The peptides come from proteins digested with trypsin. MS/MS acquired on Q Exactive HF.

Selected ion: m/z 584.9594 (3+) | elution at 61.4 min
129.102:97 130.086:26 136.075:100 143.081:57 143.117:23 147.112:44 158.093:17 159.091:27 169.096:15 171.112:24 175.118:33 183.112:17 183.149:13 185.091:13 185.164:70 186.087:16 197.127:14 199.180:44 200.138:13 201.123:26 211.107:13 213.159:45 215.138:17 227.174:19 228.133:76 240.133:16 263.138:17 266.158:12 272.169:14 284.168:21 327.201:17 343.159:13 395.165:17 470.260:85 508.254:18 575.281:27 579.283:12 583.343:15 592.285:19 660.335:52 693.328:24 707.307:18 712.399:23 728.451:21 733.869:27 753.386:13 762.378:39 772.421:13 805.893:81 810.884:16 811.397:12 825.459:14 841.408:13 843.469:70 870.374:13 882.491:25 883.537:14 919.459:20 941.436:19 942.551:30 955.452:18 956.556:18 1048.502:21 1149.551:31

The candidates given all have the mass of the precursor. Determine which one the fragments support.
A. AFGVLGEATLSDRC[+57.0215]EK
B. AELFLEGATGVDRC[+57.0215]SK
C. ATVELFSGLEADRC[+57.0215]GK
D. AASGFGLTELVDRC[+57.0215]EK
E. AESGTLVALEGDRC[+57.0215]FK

AASGFGLTELVDRC[+57.0215]EK, listed as D. Looking at matched b and y ions, we get 4 for A, 2 for B, 2 for C, 13 for D and 2 for E.

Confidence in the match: very strong
Peak identities: y1-H2O at 129.102, y1-NH3 at 130.086, b2 at 143.081, y1 at 147.112, y9^2+ at 575.281, parent-NH3^3+ at 579.283, y4 at 592.285, y11^2+ at 660.335, y5 at 707.307, y12^2+ at 733.869, y13^2+ at 762.378, y14^2+ at 805.893, y15^2+ at 841.408, y7 at 919.459, y8 at 1048.502, y9 at 1149.551